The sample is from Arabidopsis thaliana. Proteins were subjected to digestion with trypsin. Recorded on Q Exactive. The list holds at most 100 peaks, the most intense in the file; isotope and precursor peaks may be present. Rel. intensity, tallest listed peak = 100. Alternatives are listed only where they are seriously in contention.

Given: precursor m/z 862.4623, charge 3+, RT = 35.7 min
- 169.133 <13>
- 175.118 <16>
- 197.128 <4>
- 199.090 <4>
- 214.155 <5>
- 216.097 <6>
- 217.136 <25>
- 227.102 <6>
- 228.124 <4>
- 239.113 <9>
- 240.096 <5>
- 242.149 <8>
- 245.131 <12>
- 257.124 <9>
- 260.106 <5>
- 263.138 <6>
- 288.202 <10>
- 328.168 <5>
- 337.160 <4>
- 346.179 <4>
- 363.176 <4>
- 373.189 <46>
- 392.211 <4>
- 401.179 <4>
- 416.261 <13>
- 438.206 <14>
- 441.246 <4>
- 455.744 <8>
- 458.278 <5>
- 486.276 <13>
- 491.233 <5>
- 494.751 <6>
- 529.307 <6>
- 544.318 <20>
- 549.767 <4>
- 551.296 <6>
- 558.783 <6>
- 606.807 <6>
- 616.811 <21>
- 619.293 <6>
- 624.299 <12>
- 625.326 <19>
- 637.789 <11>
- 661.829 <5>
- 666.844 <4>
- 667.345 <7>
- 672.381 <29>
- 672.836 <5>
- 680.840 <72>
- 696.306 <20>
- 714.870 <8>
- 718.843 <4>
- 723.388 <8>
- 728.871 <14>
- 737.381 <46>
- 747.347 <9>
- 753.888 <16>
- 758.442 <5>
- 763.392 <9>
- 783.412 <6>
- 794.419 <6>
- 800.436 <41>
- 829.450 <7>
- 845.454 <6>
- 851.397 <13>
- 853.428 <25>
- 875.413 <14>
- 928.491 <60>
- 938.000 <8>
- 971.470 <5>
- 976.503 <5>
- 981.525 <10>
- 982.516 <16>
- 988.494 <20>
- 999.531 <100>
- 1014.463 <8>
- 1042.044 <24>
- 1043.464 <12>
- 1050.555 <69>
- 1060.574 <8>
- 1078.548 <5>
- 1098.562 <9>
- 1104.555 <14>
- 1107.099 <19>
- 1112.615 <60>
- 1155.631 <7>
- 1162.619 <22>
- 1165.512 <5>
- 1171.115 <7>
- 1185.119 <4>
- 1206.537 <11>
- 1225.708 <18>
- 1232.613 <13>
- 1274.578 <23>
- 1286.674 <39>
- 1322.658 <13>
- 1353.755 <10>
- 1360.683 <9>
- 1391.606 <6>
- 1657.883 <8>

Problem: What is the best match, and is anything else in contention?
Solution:
1) LMQLPQHQQQQLLAQQQQQLR	99%

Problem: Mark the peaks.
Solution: 175.118 is y1 | 288.202 is y2 | 416.261 is y3 | 544.318 is y4 | 672.381 is y5 | 800.436 is y6 | 928.491 is y7 | 999.531 is y8 | 1112.615 is y9 | 1225.708 is y10 | 1353.755 is y11 | 938.000 is y15 2+ | 1050.555 is y17 2+ | 1107.099 is y18 2+ | 1171.115 is y19 2+ | 245.131 is b2 | 373.189 is b3 | 486.276 is b4 | 976.503 is b8 | 1104.555 is b9 | 1232.613 is b10 | 616.811 is b10 2+ | 1360.683 is b11 | 680.840 is b11 2+ | 737.381 is b12 2+ | 1657.883 is b14 | 829.450 is b14 2+ | 783.412 is y6-NH3 | 392.211 is y6-NH3 2+ | 982.516 is y8-NH3 | 1042.044 is y17-NH3 2+ | 1162.619 is y19-NH3 2+ | 728.871 is b12-NH3 2+ | 217.136 is a2 | 458.278 is a4 | 214.155 is QL-CO internal | 242.149 is QL internal | 257.124 is QQ internal | 260.106 is MQ internal | 363.176 is PQH internal | 441.246 is LAQQ internal | 491.233 is PQHQ internal | 619.293 is PQHQQ internal | 747.347 is PQHQQQ internal
Likely co-fragmented peptide: MITATYMTTEAYEAK, charge 2, m/z 862.40; its peaks: 346.179 is b3 | 1014.463 is b9 | 1043.464 is y9 | 1206.537 is y10